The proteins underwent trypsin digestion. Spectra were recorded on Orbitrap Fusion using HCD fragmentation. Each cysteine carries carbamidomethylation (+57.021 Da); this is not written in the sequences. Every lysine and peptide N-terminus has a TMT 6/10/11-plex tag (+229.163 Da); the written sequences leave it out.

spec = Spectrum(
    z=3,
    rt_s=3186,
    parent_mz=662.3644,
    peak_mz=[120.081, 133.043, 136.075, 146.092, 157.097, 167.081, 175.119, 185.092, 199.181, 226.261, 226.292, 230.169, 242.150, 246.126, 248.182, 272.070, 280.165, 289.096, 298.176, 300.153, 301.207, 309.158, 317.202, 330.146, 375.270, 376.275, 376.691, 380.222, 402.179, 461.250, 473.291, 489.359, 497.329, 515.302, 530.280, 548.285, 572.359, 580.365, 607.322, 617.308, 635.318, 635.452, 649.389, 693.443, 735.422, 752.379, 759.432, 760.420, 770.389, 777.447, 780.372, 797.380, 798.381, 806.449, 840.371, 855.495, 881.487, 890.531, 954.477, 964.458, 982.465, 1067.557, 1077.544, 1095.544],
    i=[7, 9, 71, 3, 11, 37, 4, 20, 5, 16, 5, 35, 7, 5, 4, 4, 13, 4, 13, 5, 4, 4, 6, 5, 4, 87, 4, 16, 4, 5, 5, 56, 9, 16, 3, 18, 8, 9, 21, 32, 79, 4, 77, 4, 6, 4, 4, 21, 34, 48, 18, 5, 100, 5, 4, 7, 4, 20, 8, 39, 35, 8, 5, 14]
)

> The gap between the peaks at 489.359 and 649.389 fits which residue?
Spacing 160.030 -> cysteine (C) with carbamidomethylation, residue mass 160.031.

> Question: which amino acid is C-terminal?
Lysine (K)

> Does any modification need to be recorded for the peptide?
Nope.

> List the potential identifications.
  SSGSSYPSLLQCLK (99%)

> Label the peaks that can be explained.
133.043 (C(cam) immonium), 136.075 (Y immonium), 157.097 (int. PS-CO), 167.081 (int. PS-H2O), 185.092 (int. PS), 230.169 (cleaved tag), 242.150 (int. LQ), 280.165 (int. PSL-H2O), 289.096 (int. QC), 298.176 (int. PSL), 317.202 (b1), 376.275 (y1), 402.179 (int. LQC), 461.250 (b3), 489.359 (y2), 530.280 (b4-H2O), 548.285 (b4), 607.322 (a5), 617.308 (b5-H2O), 635.318 (b5), 649.389 (y3), 759.432 (y4-H2O), 760.420 (y4-NH3), 770.389 (a6), 777.447 (y4), 780.372 (b6-H2O), 798.381 (b6), 890.531 (y5), 954.477 (a8), 964.458 (b8-H2O), 982.465 (b8), 1067.557 (a9), 1077.544 (b9-H2O), 1095.544 (b9)

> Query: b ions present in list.
b1, b3, b4, b5, b6, b8 and b9.

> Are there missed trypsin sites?
No missed sites.

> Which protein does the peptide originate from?
Trypsin (P00761, Sus scrofa), residues 134 to 147.